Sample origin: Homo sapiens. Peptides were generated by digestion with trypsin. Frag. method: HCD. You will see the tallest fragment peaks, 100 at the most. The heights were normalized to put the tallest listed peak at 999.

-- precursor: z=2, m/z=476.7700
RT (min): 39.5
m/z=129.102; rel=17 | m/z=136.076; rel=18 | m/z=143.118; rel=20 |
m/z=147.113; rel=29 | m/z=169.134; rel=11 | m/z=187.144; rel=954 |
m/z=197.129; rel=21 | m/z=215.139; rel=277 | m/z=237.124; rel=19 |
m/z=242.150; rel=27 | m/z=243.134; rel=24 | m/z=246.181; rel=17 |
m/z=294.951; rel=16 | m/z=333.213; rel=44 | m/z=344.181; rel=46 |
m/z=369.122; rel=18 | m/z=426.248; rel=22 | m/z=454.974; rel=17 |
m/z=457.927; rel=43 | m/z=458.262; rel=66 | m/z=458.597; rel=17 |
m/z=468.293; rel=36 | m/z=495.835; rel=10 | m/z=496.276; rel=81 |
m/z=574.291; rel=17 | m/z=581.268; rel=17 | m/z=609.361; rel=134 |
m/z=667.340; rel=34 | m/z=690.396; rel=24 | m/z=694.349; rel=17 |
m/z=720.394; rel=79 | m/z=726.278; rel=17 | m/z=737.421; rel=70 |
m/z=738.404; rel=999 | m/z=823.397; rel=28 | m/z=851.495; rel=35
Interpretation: TIQ[Deamidated]LYSVK, 0.99
Modified residues: deamidation on Q3
Formula: C44H73N9O14
Calculated mass: 951.5277 Da
Error: -2.4 ppm
Bond coverage: 7 of 7
From protein: Conserved oligomeric Golgi complex subunit 5 (COG5, Q9UP83)
Species: Homo sapiens
Precursor neutral mass: 951.525 Da
What each peak is: {"y6": 738.404, "a2": 187.144, "b2": 215.139, "y5": 609.361, "y4": 496.276, "y6-H2O": 720.394, "b3": 344.181, "y3": 333.213, "y7": 851.495, "y1": 147.113, "int. IQ[Deamidated]": 243.134, "y7(2+)": 426.248, "b2-H2O": 197.129, "imm. Y": 136.076, "y2": 246.181, "y1-H2O": 129.102}